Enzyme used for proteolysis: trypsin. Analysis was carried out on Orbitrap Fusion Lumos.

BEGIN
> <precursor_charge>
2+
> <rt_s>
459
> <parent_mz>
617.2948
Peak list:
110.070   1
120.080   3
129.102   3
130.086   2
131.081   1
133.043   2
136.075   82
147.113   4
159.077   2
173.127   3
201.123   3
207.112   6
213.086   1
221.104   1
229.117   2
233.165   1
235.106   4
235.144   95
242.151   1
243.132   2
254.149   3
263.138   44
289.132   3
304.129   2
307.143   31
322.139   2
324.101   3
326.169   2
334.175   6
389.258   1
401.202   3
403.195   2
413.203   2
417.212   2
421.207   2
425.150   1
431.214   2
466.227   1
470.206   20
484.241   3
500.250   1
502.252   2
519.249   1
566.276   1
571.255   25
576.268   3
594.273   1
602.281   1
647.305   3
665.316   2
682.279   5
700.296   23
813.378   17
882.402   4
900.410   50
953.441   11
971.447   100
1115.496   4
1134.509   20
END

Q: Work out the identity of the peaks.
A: y1 +K = 147.113, y2 +C[Carbamidomethyl] = 307.143, y3 +Y = 470.206, y4 +T = 571.255, y5 +E = 700.296, y6 +L = 813.378, y7 +S = 900.410, y8 +A = 971.447, y9 +Y = 1134.509, b2 +VY = 263.138, b3 +A = 334.175, b4 +S = 421.207, y1-H2O = 129.102, y1-NH3 = 130.086, y2-H2O = 289.132, y5-H2O = 682.279, y7-H2O = 882.402, y8-H2O = 953.441, b4-H2O = 403.195, a2 = 235.144, internal AS-CO = 131.081, internal AS = 159.077, internal SL-CO = 173.127, internal SL = 201.123, internal YA-CO = 207.112, internal YA = 235.106, internal LE = 243.132, internal YAS-H2O = 304.129, internal YAS = 322.139, internal YC[Carbamidomethyl] = 324.101, internal ASLE = 401.202, internal TYC[Carbamidomethyl] = 425.150, internal SLET = 431.214, C(cam) immonium = 133.043, Y immonium = 136.075

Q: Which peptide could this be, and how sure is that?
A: {"VYASLETYC[Carbamidomethyl]K": "99%"}

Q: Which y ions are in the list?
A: y1, y2, y3, y4, y5, y6, y7, y8 and y9.

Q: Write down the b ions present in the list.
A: b2, b3 and b4.

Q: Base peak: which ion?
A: The ion y8 accounts for m/z 971.447: the last 8 residues (ASLETYCK), charge 1+.